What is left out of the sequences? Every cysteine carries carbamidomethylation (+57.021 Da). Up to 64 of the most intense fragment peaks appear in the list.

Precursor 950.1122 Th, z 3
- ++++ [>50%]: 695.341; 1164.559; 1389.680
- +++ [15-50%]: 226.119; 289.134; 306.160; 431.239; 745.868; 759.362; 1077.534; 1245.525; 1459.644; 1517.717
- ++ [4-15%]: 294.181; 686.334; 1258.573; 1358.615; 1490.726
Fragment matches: 294.181 y2, 431.239 y3, 1077.534 y9, 1164.559 y10, 1389.680 y12, 695.341 y12^2+, 1490.726 y13, 745.868 y13^2+, 1245.525 b10, 1358.615 b11, 1459.644 b12, 686.334 y12-H2O^2+, 306.160 a2, 226.119 internal-PQ
Peptide call: WFN[Deamidated]DEKGYGFITPQSGDDLFVHFK, probability 0.75 / none of these, probability 0.25
Measured neutral mass: 2847.315 Da

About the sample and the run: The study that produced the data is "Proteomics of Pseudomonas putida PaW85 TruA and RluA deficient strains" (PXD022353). The sample under study is from Pseudomonas putida KT2440. Protease: trypsin. Acquisition instrument: LTQ Orbitrap XL.